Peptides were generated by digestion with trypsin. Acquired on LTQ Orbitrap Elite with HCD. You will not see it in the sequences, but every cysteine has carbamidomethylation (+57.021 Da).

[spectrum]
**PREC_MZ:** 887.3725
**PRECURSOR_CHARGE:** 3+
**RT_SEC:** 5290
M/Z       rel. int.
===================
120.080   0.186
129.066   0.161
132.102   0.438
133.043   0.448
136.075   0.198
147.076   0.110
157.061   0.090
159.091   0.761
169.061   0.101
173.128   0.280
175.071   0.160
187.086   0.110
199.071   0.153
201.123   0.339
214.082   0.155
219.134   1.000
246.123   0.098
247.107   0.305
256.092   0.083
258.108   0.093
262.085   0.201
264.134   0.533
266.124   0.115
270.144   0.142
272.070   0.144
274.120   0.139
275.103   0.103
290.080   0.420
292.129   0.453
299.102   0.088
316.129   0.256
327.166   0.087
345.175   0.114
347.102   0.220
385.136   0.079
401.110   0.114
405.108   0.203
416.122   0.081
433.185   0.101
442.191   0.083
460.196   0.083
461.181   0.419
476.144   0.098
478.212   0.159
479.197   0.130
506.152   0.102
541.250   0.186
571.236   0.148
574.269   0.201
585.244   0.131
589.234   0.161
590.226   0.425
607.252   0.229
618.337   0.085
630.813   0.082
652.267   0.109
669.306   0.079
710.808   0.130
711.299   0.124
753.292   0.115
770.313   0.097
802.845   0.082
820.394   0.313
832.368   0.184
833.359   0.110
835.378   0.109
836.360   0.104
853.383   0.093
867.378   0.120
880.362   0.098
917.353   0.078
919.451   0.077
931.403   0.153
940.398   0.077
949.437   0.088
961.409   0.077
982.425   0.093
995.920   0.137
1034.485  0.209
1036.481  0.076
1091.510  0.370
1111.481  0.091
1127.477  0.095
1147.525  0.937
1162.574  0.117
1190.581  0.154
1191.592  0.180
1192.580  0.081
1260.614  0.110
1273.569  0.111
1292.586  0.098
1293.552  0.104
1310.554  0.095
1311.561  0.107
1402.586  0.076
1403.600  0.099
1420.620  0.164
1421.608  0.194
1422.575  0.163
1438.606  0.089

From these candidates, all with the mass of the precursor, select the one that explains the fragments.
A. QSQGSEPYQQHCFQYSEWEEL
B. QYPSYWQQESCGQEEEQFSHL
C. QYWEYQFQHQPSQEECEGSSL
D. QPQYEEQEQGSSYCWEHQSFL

It's C: QYWEYQFQHQPSQEECEGSSL. How many b and y ions match? 1 for A, 2 for B, 10 for C and 1 for D.

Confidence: confident
Annotated peaks: y1+ = 132.102, y2+ = 219.134, y6+ = 652.267, b2+ = 292.129, b3+ = 478.212, b4+ = 607.252, b5+ = 770.313, b9+ = 1310.554, b10+ = 1438.606, b14++ = 940.398, y2-H2O+ = 201.123, y4-H2O+ = 345.175, b2-H2O+ = 274.120, b2-NH3+ = 275.103, b3-H2O+ = 460.196, b3-NH3+ = 461.181, b4-H2O+ = 589.234, b4-NH3+ = 590.226, b5-NH3+ = 753.292, b6-H2O+ = 880.362, b10-H2O+ = 1420.620, b10-NH3+ = 1421.608, b10-H2O++ = 710.808, b10-NH3++ = 711.299, b12-H2O++ = 802.845, b13-NH3++ = 867.378, b14-H2O++ = 931.403, b15-H2O++ = 995.920, a2+ = 264.134, int(SS-CO) = 147.076, int(SS-H2O) = 157.061, int(SS) = 175.071, int(QE) = 258.108, int(EC-CO) = 262.085, int(QH) = 266.124, int(EC-H2O) = 272.070, int(EC) = 290.080, int(WE) = 316.129, int(CEG) = 347.102, int(PSQE) = 442.191, int(ECEG) = 476.144, int(QFQH) = 541.250, int(PSQEE) = 571.236, imm F = 120.080, imm C(cam) = 133.043, imm Y = 136.075, imm W = 159.091, b9+ iso1 = 1311.561